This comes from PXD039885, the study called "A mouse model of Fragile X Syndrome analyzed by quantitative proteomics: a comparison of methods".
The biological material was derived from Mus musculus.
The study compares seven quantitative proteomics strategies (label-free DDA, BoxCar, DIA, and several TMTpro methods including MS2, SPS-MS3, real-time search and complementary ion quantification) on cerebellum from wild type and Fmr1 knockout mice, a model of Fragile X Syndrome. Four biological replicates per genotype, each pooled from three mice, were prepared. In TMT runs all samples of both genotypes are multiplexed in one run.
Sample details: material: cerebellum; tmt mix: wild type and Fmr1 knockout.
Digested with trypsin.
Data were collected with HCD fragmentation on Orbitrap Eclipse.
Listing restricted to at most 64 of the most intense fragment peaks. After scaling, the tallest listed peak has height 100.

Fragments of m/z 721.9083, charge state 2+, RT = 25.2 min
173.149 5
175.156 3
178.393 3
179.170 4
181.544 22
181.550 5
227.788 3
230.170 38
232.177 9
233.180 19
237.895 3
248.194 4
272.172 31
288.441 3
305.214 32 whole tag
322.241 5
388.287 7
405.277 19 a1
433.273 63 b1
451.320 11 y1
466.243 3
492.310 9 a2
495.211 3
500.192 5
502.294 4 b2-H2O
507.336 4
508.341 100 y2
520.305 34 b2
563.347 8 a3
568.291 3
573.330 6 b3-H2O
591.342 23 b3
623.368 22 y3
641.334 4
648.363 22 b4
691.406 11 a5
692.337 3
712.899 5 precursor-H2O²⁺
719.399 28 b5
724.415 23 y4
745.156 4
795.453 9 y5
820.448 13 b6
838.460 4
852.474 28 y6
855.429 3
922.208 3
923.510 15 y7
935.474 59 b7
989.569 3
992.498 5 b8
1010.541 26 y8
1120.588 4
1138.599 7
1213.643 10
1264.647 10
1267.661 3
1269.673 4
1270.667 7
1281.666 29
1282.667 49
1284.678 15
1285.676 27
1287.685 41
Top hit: [+304.2071]-QSAGATN[+0.9840]GK[+304.2071]
Estimated probability: 99%
PTMs: a TMTpro tag on the N-terminus, deamidation on N7 and a TMTpro tag on K9 | Molecular formula: C48[13C]14H105N13[15N]4O21 | Theoretical neutral mass: 1441.8022 Da | Precursor error: -0.1 ppm